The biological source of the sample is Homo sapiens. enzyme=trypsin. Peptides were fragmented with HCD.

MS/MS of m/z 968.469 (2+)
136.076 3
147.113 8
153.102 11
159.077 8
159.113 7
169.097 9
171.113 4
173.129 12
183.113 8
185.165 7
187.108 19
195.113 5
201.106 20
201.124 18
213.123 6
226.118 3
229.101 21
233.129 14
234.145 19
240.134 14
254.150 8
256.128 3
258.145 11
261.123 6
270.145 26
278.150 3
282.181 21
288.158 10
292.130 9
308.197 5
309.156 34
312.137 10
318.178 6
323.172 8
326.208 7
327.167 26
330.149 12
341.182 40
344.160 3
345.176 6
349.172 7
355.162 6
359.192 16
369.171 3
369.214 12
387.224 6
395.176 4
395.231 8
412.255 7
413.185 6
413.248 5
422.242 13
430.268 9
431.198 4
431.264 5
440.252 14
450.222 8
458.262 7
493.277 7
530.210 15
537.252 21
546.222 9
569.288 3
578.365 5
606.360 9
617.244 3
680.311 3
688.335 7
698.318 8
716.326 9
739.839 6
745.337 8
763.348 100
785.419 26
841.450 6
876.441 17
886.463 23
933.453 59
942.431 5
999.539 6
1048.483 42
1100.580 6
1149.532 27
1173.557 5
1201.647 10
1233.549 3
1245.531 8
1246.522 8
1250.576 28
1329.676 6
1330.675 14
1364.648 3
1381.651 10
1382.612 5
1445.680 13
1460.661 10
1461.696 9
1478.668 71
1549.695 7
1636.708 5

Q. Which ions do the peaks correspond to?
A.
ion	m/z
y7	763.348
y14	1478.668
y9	933.453
y10	1048.483
y12	1250.576
y11	1149.532
int SLS-H2O	270.145
y5	537.252
int PM	229.101
b3-H2O	282.181
int PM-CO	201.106
y2	234.145
b2	187.108
int SL	201.124
int SLSA	359.192
int PESTD	530.210
b5-H2O	440.252
int SL-CO	173.129
b4-H2O	369.214
int PMT	330.149
int SLS	288.158
y14-H2O	1460.661
int PMT-H2O	312.137
int PMTTN[+0.9840]	546.222
a5	430.268
b2-H2O	169.097
y7-H2O	745.337
int SL-H2O	183.113
int SA	159.077
y4	450.222
y1	147.113
y3	349.172
a2	159.113
b5	458.262
y15	1549.695
b4	387.224
y14^2	739.839
int PMTT	431.198
int GL	171.113
int PESTDS	617.244
int SAP	256.128
y12-NH3	1233.549

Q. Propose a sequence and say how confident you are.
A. VSLSAPMTTN[+0.9840]GLPESTDSK
Est. probability: 99%

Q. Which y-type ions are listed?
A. y1, y2, y3, y4, y5, y7, y9, y10, y11, y12, y14 and y15.

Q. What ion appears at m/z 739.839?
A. Peak m/z 739.839 -> y14^2: the last 14 residues (PMTTNGLPESTDSK), charge 2+.

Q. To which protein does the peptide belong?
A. Serine/threonine-protein phosphatase 4 regulatory subunit 2 (PPP4R2, Q9NY27), residues 182 to 200.